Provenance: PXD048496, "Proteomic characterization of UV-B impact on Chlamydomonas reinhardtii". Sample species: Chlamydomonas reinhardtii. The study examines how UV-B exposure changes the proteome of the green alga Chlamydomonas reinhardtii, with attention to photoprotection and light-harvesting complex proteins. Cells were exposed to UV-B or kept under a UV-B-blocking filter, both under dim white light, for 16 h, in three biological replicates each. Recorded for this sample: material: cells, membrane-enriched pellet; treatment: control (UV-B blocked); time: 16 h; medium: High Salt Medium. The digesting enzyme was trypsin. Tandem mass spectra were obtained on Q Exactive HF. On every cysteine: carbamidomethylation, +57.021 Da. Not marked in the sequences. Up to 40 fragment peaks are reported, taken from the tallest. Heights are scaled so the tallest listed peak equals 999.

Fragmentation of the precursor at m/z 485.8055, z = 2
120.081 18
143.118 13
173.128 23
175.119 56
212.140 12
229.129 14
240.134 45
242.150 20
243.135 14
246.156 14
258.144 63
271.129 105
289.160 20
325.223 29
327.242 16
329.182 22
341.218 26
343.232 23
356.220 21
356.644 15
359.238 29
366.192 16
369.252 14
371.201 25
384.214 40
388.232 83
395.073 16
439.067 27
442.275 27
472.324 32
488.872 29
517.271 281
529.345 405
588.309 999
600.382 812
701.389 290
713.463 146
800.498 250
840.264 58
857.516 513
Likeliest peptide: LGSIAGLIAR, probability 0.99
PTMs: none | Calculated monoisotopic mass: 969.5971 Da | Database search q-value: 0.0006 | Species: Chlamydomonas reinhardtii | Precursor neutral mass: 969.596 Da | Stretches of unproven order: none
Fragment annotation:
a2+ 143.118
y1+ 175.119
y2-NH3+ 229.129
b3-H2O+ 240.134
IAG internal 242.150
y2+ 246.156
b3+ 258.144
GSIA internal 329.182
y3+ 359.238
y4+ 472.324
y5+ 529.345
y6+ 600.382
y7+ 713.463
y8+ 800.498
y9+ 857.516